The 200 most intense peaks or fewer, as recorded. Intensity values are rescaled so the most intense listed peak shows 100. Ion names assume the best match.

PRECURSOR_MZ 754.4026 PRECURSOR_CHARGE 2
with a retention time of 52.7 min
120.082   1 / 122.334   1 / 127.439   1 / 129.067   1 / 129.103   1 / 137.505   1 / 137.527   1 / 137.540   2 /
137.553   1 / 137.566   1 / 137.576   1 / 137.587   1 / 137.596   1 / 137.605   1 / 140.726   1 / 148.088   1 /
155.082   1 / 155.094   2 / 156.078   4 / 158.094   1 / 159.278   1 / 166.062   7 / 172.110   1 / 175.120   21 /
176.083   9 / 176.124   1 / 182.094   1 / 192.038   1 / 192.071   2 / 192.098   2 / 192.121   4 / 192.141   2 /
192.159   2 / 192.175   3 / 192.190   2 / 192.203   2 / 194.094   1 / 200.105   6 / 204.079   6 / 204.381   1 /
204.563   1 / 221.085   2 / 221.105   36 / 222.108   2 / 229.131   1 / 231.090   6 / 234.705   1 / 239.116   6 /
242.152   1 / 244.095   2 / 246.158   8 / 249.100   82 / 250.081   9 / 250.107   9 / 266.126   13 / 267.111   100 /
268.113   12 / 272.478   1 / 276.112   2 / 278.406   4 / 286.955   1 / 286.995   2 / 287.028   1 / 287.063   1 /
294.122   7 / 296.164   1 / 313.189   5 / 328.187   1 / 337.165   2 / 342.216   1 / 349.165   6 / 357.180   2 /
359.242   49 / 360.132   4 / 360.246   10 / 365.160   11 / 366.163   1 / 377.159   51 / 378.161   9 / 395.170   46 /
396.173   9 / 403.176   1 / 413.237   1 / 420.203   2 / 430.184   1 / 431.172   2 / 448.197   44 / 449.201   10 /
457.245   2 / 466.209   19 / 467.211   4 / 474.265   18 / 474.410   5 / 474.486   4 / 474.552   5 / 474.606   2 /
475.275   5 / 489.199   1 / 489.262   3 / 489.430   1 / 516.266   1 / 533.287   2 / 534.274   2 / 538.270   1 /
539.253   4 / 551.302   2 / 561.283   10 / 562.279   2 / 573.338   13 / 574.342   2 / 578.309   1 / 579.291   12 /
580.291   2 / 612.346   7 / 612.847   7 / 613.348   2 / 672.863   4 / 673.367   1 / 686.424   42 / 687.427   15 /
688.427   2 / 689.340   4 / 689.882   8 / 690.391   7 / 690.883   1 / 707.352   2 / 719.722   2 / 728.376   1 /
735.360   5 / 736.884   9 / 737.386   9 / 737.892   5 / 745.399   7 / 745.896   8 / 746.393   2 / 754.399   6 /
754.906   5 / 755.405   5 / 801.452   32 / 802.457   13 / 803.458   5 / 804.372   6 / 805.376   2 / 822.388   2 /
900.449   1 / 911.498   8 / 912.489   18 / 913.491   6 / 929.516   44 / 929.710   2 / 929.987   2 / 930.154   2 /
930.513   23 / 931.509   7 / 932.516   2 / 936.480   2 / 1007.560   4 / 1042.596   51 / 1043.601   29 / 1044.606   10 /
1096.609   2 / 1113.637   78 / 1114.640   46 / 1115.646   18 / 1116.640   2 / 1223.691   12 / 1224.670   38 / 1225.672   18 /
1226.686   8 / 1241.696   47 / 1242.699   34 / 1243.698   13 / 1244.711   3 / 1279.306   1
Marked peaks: y1 (175.120) | y2 (246.158) | y3 (359.242) | y4 (474.265) | y5 (573.338) | y6 (686.424) | y7 (801.452) | y8 (929.516) | y9 (1042.596) | y10 (1113.637) | y11 (1241.696) | y12^2 (689.882) | b2 (267.111) | b3 (395.170) | b4 (466.209) | b5 (579.291) | b6 (707.352) | y1-17 (158.094) | y2-17 (229.131) | y3-17 (342.216) | y4-17 (457.245) | y8-18 (911.498) | y8-17 (912.489) | y10-17 (1096.609) | y11-18 (1223.691) | y11-17 (1224.670) | y11-18^2 (612.346) | b2-18 (249.100) | b3-18 (377.159) | b4-18 (448.197) | b5-18 (561.283) | b6-18 (689.340) | b7-18 (804.372) | b7-17^2 (403.176) | a2 (239.116) | a5 (551.302) | precursor-18^2 (745.399) | precursor-17^2 (745.896) | precursor^2 (754.399) | internal-QA-28 (172.110) | internal-QA (200.105) | internal-LQ (242.152) | internal-QD (244.095) | internal-HQ (266.126) | internal-QAL (313.189) | internal-DLV (328.187) | internal-HQA (337.165) | internal-LQD (357.180) | y1 M+1 (176.124) | b2 M+1 (268.113) | y3 M+1 (360.246) | b3-18 M+1 (378.161) | b3 M+1 (396.173) | b4-18 M+1 (449.201) | b4 M+1 (467.211) | y5 M+1 (574.342) | b5 M+1 (580.291) | y11-18^2 M+1 (612.847) | y11-18^2 M+2 (613.348) | y6 M+1 (687.427) | y6 M+2 (688.427) | precursor-17^2 M+1 (746.393) | precursor^2 M+1 (754.906) | precursor^2 M+2 (755.405) | y7 M+1 (802.457) | y7 M+2 (803.458) | b7-18 M+1 (805.376) | y8-17 M+1 (913.491) | y9 M+1 (1043.601) | y9 M+2 (1044.606) | y10 M+1 (1114.640) | y10 M+2 (1115.646) | y11-17 M+1 (1225.672) | y11 M+1 (1242.699) | y11 M+2 (1243.698) | y11 M+3 (1244.711)
ID: EHQALQDLVDLAR [99%]
Calculated mass: 1506.7791 Da; Error: +7.7 ppm; Intensity explained: 79%; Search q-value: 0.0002; Protein match: Structure-specific endonuclease subunit SLX4 (SLX4, Q8IY92); Species: Homo sapiens; Residues whose order the peaks leave open: none

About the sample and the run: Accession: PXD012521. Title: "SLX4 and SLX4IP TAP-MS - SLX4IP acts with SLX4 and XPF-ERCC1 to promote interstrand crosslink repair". The sample under study is from Homo sapiens. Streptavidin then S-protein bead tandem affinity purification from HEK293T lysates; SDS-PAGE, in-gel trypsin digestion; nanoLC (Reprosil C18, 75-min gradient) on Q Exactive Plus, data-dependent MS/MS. Conditions of this sample: strain: HEK293T; material: cells; treatment: mitomycin C; dose: 100 ng/ml; time: 24 h; extract: tandem affinity purification (streptavidin and S-protein beads). The peptides come from proteins digested with trypsin. Fragmented using HCD.